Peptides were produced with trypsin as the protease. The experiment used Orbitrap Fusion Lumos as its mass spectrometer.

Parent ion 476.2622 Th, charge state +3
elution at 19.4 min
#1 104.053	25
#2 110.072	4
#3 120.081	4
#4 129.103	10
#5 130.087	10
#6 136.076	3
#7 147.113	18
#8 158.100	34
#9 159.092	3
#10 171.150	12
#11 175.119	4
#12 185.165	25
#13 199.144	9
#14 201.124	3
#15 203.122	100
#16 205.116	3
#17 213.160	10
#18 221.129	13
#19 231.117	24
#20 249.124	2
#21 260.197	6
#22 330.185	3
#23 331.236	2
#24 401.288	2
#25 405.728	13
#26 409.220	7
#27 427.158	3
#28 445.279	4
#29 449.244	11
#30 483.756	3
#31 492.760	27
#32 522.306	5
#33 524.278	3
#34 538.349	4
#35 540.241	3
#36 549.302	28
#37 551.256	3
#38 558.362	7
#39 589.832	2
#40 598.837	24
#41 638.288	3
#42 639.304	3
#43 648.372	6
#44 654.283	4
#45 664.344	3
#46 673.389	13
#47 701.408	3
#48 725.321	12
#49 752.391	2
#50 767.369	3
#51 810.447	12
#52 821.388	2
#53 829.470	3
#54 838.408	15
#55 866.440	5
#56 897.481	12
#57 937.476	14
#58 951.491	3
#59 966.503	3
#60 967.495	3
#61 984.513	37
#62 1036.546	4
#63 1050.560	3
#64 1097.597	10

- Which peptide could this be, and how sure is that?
  MVVLSSHDLNAIK
Est. probability: 0.99

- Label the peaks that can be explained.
  m/z 104.053: M immonium
m/z 110.072: H immonium
m/z 129.103: y1-H2O
m/z 130.087: y1-NH3
m/z 147.113: y1
m/z 171.150: int VV-CO
m/z 185.165: int VL-CO
m/z 199.144: int VV
m/z 201.124: int LS
m/z 203.122: a2
m/z 213.160: int VL
m/z 231.117: b2
m/z 260.197: y2
m/z 330.185: b3
m/z 331.236: y3
m/z 405.728: y7²⁺
m/z 427.158: int SSHD
m/z 445.279: y4
m/z 449.244: y8²⁺
m/z 483.756: y9-H2O²⁺
m/z 492.760: y9²⁺
m/z 549.302: y10²⁺
m/z 558.362: y5
m/z 589.832: y11-H2O²⁺
m/z 598.837: y11²⁺
m/z 648.372: y12²⁺
m/z 673.389: y6
m/z 810.447: y7
m/z 897.481: y8
m/z 966.503: y9-H2O
m/z 967.495: y9-NH3
m/z 984.513: y9
m/z 1097.597: y10

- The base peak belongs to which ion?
  m/z 203.122: a2, the first 2 residues (MV), charge 1+, minus CO.